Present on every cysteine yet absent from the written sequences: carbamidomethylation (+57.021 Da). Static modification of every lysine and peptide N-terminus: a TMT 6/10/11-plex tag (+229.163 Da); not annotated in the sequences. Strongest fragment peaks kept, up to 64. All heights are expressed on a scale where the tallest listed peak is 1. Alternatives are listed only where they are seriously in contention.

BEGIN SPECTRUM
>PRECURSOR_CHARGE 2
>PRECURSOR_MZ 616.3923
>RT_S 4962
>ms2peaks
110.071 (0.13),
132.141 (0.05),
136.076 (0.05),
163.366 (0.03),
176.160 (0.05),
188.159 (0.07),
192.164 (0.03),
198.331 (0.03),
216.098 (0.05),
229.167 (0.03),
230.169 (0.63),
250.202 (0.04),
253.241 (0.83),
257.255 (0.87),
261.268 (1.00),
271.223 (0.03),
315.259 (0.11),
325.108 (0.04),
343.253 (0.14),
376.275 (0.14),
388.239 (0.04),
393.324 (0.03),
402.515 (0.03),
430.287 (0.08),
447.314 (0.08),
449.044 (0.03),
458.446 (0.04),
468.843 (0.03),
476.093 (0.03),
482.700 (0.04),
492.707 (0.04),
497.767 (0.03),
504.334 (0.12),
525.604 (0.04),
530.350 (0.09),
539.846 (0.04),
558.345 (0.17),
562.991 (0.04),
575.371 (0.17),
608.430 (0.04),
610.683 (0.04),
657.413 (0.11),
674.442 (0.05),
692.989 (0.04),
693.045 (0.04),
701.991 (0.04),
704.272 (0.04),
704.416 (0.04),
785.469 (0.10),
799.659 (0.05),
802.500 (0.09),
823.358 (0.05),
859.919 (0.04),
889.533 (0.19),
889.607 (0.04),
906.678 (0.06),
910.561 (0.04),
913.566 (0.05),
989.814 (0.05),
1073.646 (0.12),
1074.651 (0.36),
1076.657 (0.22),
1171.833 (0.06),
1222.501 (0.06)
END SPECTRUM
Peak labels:
tag ion: 230.169
y7: 889.533
b3: 558.345
y4: 575.371
y1: 376.275
b1: 343.253
y3: 504.334
a1: 315.259
b4: 657.413
b6: 785.469
y6: 802.500
a3: 530.350
b2: 430.287
y2: 447.314
y5: 674.442
Top candidate: LSQVAGAK
Confidence: confident
Mods: only the fixed ones | Formula: C49[13C]8H100N12[15N]2O15 | Calculated mass: 1230.7702 Da | Precursor error: -0.1 ppm | Share of listed intensity explained: 30% | Bonds covered: 7 of 7 | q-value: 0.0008 | Organism: Mytilus galloprovincialis | Precursor neutral mass: 1230.770 Da

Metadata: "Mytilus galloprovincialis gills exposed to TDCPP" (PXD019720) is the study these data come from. This sample is of Mytilus galloprovincialis origin. Sample details: run type: fraction series; material: gills; mixed conditions: control, solvent control (acetone) and TDCPP 10 µg/L at 7 and 28 days; extract: high pH reversed-phase peptide fraction; fraction: fraction 6. Enzyme: trypsin. Data were collected on LTQ Orbitrap Elite.